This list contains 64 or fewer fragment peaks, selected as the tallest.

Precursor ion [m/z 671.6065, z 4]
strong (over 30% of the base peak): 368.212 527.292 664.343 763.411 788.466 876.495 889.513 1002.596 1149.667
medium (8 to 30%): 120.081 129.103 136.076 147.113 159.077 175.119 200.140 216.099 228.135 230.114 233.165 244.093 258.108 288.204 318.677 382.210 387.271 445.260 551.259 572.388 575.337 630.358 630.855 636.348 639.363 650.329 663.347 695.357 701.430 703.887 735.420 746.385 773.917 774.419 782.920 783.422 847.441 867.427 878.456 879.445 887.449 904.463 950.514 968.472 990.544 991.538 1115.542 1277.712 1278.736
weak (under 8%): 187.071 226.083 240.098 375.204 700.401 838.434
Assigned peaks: 175.119: y1, 288.204: y2, 387.271: y3, 572.388: y4, 701.430: y5, 788.466: y6, 889.513: y7, 445.260: y7²⁺, 1002.596: y8, 1149.667: y9, 575.337: y9²⁺, 1277.712: y10, 639.363: y10²⁺, 703.887: y11²⁺, 782.920: y13²⁺, 847.441: y14²⁺, 904.463: y15²⁺, 838.434: y21³⁺, 551.259: b5, 664.343: b6, 763.411: b7, 382.210: b7²⁺, 876.495: b8, 990.544: b9, 630.358: y10-H2O²⁺, 630.855: y10-NH3²⁺, 773.917: y13-H2O²⁺, 746.385: b7-NH3, 636.348: a6, 735.420: a7, 159.077: int. GT, 187.071: int. GE, 200.140: int. NI-CO, 216.099: int. NE-CO, 226.083: int. NE-H2O, 228.135: int. NI, 230.114: int. EQ-CO, 240.098: int. EQ-H2O, 244.093: int. NE, 258.108: int. EQ, 120.081: imm F, 774.419: y13-H2O²⁺ 13C, 783.422: y13²⁺ 13C
Best candidate: LGEHNIVINEGTEQFITSEK(+57.02)VIR - 0.85; something else - 0.15
Mods: carbamidomethylation on K20
Molecular formula: C117H191N33O39
Monoisotopic mass: 2682.3977 Da
Precursor error: -0.3 ppm
Backbone bonds with an ion: 18 of 22
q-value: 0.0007
Order not shown by the fragments: L1-G2, E3-N5, G11-T12

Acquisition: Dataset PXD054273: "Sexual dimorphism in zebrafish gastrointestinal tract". Source species: Danio rerio. The sample: material: gastrointestinal tract. For digestion, trypsin was used. Setup: Q Exactive HF, HCD.